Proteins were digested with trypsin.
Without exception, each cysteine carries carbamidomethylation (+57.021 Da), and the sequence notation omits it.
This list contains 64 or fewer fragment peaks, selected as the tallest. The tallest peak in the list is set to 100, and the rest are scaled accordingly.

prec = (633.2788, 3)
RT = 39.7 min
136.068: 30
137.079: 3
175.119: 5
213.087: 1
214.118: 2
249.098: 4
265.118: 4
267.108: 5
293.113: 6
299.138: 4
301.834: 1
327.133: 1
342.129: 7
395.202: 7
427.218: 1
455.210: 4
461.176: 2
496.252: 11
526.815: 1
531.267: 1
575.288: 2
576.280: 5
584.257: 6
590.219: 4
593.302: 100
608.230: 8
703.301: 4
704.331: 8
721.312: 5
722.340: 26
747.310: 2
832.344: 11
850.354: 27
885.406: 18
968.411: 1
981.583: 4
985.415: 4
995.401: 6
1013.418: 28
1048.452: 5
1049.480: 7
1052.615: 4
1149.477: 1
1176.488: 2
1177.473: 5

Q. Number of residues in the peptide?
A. 15 residues.

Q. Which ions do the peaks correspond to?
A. 175.12 is y1 +R; 395.20 is y3 +GY; 496.25 is y4 +T; 593.30 is y5 +P; 722.34 is y6 +E; 885.41 is y7 +Y; 267.11 is b2 +EH; 608.23 is b5 +PDE; 721.31 is b6 +I; 850.35 is b7 +E; 1013.42 is b8 +Y; 1176.49 is b9 +Y; 575.29 is y5-18; 576.28 is y5-17; 704.33 is y6-18; 249.10 is b2-18; 461.18 is b4-18; 590.22 is b5-18; 703.30 is b6-18; 832.34 is b7-18; 995.40 is b8-18; 213.09 is internal-PD; 265.12 is internal-EY-28; 293.11 is internal-EY; 299.14 is internal-YY-28; 327.13 is internal-YY; 342.13 is internal-PDE; 455.21 is internal-PDEI; 584.26 is internal-PDEIE

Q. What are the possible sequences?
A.
  EHPDEIEYYEPTGYR: 99%

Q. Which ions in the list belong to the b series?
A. b2, b5, b6, b7, b8 and b9.

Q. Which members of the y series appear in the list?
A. y1, y3, y4, y5, y6 and y7.